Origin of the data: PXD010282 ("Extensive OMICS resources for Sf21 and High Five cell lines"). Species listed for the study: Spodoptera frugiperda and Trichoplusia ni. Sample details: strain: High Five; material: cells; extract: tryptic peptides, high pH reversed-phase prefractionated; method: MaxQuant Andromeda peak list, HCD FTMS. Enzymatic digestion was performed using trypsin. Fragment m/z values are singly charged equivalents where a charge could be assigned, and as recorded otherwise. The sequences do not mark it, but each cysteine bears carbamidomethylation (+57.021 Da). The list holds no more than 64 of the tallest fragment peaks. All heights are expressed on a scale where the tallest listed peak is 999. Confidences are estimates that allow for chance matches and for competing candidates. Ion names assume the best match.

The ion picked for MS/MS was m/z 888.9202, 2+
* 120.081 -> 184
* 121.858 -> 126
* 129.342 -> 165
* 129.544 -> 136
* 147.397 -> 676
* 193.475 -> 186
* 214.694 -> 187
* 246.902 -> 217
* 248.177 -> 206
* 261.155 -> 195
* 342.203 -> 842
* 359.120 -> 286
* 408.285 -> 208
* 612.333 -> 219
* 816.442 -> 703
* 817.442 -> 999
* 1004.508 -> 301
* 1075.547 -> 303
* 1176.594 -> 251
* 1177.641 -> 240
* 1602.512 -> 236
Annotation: 261.155 (y2 +NK) | 1004.508 (y8) | 1075.547 (y9 +A) | 1176.594 (y10 +T) | 359.120 (b3 +DNE)
Proposed sequence: DNEELTAICDELINK
Probability: 0.90
Calculated mass: 1775.8247 Da; Precursor error: +0.6 ppm; Share of listed intensity explained: 19%; Bond coverage: 5 of 14; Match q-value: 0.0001; Precursor neutral mass: 1775.826 Da; Order taken from the database: D1-E3, E4-L5, I8-I13, N14-K15